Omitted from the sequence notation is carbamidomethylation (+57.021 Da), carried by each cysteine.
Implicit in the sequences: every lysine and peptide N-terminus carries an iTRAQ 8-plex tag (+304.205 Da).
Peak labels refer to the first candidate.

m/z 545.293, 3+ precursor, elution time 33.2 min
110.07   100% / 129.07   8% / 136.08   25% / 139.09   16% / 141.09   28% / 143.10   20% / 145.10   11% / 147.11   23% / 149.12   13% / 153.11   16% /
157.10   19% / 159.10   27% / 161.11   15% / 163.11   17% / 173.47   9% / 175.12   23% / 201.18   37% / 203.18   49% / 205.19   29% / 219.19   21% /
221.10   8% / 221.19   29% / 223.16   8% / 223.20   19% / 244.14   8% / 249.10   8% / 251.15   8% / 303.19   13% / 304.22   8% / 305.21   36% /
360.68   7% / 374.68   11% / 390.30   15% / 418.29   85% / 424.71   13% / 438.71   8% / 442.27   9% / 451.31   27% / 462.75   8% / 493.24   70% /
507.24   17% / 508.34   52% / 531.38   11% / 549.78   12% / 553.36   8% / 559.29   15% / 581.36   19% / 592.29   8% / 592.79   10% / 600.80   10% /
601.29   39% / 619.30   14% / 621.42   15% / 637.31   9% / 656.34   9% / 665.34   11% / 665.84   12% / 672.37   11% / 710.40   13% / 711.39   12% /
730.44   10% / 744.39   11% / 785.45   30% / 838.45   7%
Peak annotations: nothing assigned
Best match: no reliable match
Precursor neutral mass: 1632.857 Da

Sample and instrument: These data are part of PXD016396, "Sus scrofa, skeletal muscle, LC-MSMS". The sample material stems from Sus scrofa domesticus. The proteins had been digested by trypsin. Spectra were acquired by HCD fragmentation; the instrument was Orbitrap Fusion.